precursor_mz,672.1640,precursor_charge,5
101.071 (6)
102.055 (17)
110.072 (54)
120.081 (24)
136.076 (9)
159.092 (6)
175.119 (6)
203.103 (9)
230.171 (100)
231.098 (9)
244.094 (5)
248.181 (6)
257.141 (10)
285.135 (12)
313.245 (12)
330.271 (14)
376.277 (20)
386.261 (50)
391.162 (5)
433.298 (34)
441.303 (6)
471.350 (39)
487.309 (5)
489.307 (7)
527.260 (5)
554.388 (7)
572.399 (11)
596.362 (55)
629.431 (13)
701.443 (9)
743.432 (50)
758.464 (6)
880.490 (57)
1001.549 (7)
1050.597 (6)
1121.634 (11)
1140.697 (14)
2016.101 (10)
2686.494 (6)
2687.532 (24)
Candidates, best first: {"LK(tmt)TEGNEQMK(tmt)VENFEAAVHFYGK(tmt)": "99%"}
Mods: a TMT 6/10/11-plex tag on K2, a TMT 6/10/11-plex tag on K10 and a TMT 6/10/11-plex tag on K23
Calculated monoisotopic mass: 3355.7843 Da
Intensity explained: 76%
Bonds covered: 12 of 22
Protein: Small glutamine-rich tetratricopeptide repeat-containing protein alpha (SGTA, O43765)
Protein positions: 94-116
Protein's organism: Homo sapiens
Order not fixed by the main ion series: L1-K2, N6-E7, Q8-E15, A17-V18
Annotation: immonium Q at 101.071; immonium E at 102.055; immonium H at 110.072; immonium F at 120.081; immonium Y at 136.076; internal TE-CO at 203.103; cleaved tag at 230.171; internal TE at 231.098; internal NE at 244.094; internal HF-CO at 257.141; internal HF at 285.135; y1 at 376.277; internal ENF at 391.162; y2 at 433.298; b2 at 471.350; internal MK(tmt) at 489.307; b3-H2O at 554.388; b3 at 572.399; y3 at 596.362; b4 at 701.443; y4 at 743.432; b5 at 758.464; y5 at 880.490; b7 at 1001.549; y7 at 1050.597; y8 at 1121.634

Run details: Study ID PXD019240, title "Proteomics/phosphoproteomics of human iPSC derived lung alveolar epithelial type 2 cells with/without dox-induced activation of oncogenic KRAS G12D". The specimen is from Homo sapiens. Sample conditions: strain: iPSC line with NKX2-1 GFP and SFTPC tdTomato reporters; material: iPSC-derived alveolar epithelial type 2 cells; genotype: doxycycline-inducible KRAS G12D in AAVS1; extract: whole proteome; tmt mix: doxycycline vs vehicle. Protein digestion was performed with trypsin. Acquisition instrument: Q Exactive HF-X. Fragment peaks have been charge-reduced to 1+ wherever their charge could be determined.